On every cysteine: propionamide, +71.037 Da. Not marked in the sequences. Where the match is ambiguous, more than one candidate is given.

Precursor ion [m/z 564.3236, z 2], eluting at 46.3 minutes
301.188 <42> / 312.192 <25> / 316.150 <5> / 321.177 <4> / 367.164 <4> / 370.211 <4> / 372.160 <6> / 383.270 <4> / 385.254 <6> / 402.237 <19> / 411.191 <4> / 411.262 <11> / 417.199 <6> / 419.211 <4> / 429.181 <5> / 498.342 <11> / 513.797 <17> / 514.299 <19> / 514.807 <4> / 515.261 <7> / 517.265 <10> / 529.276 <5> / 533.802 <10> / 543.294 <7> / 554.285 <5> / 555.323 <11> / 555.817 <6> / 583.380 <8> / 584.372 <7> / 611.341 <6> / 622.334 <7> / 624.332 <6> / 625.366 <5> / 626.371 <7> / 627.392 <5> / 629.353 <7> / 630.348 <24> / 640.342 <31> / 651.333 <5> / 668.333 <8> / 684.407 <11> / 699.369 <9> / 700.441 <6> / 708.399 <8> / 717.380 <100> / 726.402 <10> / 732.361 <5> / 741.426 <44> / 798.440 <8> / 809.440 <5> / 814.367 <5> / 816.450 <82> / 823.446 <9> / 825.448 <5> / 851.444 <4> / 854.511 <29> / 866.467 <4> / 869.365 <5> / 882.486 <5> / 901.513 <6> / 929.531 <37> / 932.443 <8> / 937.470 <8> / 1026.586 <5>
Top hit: TPLVSLDTPGK (very high)
Modified residues: none
Theoretical neutral mass: 1126.6234 Da
Precursor error: +8.2 ppm
Share of listed intensity explained: 55%
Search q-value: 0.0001
Source protein: Glyoxalase domain-containing protein 4 (GLOD4, Q9HC38)
Protein's organism: Homo sapiens
Precursor neutral mass: 1126.633 Da
Peptide ends: one end was not made by the enzyme
Order not shown by the fragments: P9-K11
Ions assigned:
* 301.19 = y3
* 312.19 = b3
* 316.15 = int. SLD
* 383.27 = a4
* 402.24 = y4
* 411.26 = b4
* 417.20 = int. SLDT
* 513.80 = y10++
* 514.30 = y10++ isotope
* 517.27 = y5
* 630.35 = y6
* 699.37 = y7-H2O
* 708.40 = b7-H2O
* 717.38 = y7
* 726.40 = b7
* 798.44 = y8-H2O
* 809.44 = b8-H2O
* 816.45 = y8
* 929.53 = y9
* 1026.59 = y10

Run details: The analysed material came from Homo sapiens. The protein sample was treated with trypsin for digestion. For these measurements the instrument was timsTOF Pro.